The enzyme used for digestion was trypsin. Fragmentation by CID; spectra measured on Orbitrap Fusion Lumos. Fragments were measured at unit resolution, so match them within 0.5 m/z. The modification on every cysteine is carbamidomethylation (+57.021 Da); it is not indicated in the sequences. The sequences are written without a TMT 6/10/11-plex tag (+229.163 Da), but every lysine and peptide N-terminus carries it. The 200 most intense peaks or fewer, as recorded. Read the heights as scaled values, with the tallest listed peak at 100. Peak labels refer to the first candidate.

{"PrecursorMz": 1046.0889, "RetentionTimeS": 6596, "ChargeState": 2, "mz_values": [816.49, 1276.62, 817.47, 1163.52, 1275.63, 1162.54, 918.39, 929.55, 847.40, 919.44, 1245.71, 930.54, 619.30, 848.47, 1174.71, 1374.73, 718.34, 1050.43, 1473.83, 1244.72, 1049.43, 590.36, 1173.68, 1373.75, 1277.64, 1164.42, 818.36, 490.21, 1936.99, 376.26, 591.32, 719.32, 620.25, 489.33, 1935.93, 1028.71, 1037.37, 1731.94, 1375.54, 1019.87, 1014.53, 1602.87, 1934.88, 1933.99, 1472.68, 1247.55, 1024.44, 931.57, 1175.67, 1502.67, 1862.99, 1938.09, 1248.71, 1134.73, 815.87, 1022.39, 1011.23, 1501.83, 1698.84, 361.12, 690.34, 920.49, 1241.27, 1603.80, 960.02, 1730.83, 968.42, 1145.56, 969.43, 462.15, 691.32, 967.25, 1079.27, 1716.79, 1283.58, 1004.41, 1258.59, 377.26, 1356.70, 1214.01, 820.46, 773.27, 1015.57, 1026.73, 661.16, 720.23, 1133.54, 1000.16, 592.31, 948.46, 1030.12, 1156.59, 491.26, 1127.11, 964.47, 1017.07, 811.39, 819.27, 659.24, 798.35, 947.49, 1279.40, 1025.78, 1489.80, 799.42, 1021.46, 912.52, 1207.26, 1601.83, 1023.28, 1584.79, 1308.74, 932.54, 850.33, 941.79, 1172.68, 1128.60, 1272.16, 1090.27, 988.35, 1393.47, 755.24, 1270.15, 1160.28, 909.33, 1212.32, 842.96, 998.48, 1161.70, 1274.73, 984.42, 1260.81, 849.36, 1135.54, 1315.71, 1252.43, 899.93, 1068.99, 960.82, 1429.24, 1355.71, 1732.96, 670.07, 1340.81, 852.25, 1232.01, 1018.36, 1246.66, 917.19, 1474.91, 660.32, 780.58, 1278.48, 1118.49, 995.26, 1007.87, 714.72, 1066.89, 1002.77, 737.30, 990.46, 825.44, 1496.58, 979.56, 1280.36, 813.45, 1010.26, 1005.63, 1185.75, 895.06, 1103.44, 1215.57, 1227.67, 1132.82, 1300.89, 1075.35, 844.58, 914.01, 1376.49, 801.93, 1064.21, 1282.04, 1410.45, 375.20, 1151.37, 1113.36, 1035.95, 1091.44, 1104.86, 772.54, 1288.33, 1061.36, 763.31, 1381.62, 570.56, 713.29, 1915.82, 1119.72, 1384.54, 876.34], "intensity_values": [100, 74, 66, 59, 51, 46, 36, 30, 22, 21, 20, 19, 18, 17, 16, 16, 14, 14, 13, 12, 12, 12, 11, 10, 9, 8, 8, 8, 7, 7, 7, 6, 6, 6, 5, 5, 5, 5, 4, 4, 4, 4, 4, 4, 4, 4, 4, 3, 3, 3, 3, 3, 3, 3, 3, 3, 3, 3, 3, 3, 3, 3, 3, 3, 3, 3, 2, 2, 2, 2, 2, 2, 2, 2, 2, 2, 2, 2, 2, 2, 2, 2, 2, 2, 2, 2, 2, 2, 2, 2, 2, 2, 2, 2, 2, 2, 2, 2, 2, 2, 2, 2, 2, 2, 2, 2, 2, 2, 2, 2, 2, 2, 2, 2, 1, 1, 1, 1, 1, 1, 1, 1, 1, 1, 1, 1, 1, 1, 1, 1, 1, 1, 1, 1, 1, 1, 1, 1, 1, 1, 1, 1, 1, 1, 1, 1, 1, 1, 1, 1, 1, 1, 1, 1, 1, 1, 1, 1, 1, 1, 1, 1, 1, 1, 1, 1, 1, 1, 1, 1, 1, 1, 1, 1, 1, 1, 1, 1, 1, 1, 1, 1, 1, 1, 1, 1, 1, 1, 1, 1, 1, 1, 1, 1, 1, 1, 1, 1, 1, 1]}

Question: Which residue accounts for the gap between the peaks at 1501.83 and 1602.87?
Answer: Peak-to-peak difference 101.04; matches threonine (T), residue mass 101.05.

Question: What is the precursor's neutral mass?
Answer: It is 2090.163 Da, since (m/z − 1.00728) × 2 gives that value.

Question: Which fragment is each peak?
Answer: 376.26 = y1 +K | 489.33 = y2 +L | 590.36 = y3 +T | 816.49 = y5 +PE | 929.55 = y6 +L | 1173.68 = y8 +ML | 1244.72 = y9 +A | 1373.75 = y10 +E | 1730.83 = y13 +EEV | 361.12 = b1 +M | 490.21 = b2 +E | 619.30 = b3 +E | 718.34 = b4 +V | 847.40 = b5 +E | 918.39 = b6 +A | 1049.43 = b7 +M | 1162.54 = b8 +L | 1275.63 = b9 +L | 1501.83 = b11 +PE | 1602.87 = b12 +T | 1356.70 = y10-17 | 1145.56 = b8-17 | 1698.84 = b13-17 | 462.15 = a2 | 690.34 = a4 | 377.26 = y1+i | 491.26 = b2+i | 620.25 = b3+i | 817.47 = y5+i | 919.44 = b6+i | 930.54 = y6+i | 1502.67 = b11+i | 1603.80 = b12+i

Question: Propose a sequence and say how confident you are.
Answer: MEEVEAMLLPETLK
Confidence in the match: near certain

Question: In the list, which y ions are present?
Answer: y1, y2, y3, y5, y6, y8, y9, y10 and y13.

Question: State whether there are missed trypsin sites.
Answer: None were missed.